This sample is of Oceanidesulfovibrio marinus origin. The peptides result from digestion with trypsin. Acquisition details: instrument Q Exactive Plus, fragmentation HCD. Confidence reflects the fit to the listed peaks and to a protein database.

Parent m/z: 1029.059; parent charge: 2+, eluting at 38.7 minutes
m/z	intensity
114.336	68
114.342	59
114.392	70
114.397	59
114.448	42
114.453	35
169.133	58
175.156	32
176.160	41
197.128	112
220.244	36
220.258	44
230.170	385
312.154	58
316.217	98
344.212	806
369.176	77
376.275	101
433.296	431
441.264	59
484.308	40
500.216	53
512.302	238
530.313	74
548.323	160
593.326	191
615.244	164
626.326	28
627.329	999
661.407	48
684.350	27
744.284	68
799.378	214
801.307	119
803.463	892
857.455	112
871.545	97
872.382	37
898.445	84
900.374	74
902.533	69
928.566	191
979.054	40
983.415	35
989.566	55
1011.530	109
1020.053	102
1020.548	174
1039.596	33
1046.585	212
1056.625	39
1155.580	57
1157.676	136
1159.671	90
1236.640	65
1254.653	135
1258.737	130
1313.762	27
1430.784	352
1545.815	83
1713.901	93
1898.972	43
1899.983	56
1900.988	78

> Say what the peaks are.
376.275 [y1] | 433.296 [y2] | 593.326 [y3] | 803.463 [y5] | 902.533 [y6] | 989.566 [y7] | 1046.585 [y8] | 1159.671 [y9] | 1258.737 [y10] | 1430.784 [y12] | 1545.815 [y13] | 1713.901 [y15] | 857.455 [y15++] | 344.212 [b1] | 441.264 [b2] | 512.302 [b3] | 627.329 [b4] | 684.350 [b5] | 799.378 [b6] | 898.445 [b7] | 1011.530 [b8] | 1155.580 [b10] | 1254.653 [b11] | 1236.640 [b11-H2O] | 316.217 [a1] | 484.308 [a3] | 1020.053 [parent-H2O++] | 1020.548 [parent-NH3++] | 169.133 [int(VP-CO)] | 197.128 [int(VP)] | 230.170 [tag ion]

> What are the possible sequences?
#1 (tmt)-NPAN(deam)GDVIGSVPLC(cam)GK(tmt): 99%

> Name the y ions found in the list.
y1, y2, y3, y5, y6, y7, y8, y9, y10, y12, y13 and y15.